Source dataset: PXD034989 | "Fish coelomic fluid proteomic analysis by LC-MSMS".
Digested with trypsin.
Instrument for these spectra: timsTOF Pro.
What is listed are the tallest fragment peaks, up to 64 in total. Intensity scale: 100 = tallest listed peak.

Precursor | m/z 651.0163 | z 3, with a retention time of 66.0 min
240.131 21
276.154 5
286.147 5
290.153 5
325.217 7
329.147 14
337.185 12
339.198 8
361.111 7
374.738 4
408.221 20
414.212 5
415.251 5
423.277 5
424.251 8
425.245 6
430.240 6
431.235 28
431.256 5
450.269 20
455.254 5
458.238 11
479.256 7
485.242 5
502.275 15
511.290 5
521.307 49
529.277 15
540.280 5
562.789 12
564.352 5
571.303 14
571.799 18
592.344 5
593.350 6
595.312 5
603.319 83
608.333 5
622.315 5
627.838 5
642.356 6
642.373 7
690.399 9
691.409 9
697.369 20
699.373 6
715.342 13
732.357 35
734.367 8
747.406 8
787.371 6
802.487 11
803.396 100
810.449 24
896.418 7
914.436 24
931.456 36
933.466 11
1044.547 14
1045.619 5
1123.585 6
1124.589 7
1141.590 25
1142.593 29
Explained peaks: {"431.235": "y4", "502.275": "y5 +A", "603.319": "y6 +T", "732.357": "y7 +E", "803.396": "y8 +A", "931.456": "y9 +Q", "1044.547": "y10 +L", "1141.590": "y11 +P", "571.303": "y11++", "627.838": "y12++ +I", "747.406": "y15++ +PAA", "290.153": "b3 +AFA", "458.238": "b5 +PA", "697.369": "b8 +PAA", "810.449": "b9 +I", "286.147": "y2-NH3", "414.212": "y4-NH3", "485.242": "y5-NH3", "715.342": "y7-NH3", "914.436": "y9-NH3", "1123.585": "y11-H2O", "562.789": "y11-NH3++", "430.240": "a5", "329.147": "QAE internal", "337.185": "APAP internal", "408.221": "PAPAA internal", "450.269": "PAAIP internal", "521.307": "PAPAAI internal", "1124.589": "y11-H2O M+1", "1142.593": "y11 M+1"}
Best candidate: AFAPAPAAIPLQAETAGAQR, 99%
Elemental formula: C87H139N25O26 | Mass error: -2.7 ppm | Explained intensity: 72% | Bonds covered: 11 of 19 | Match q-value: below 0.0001 | Precursor neutral mass: 1950.027 Da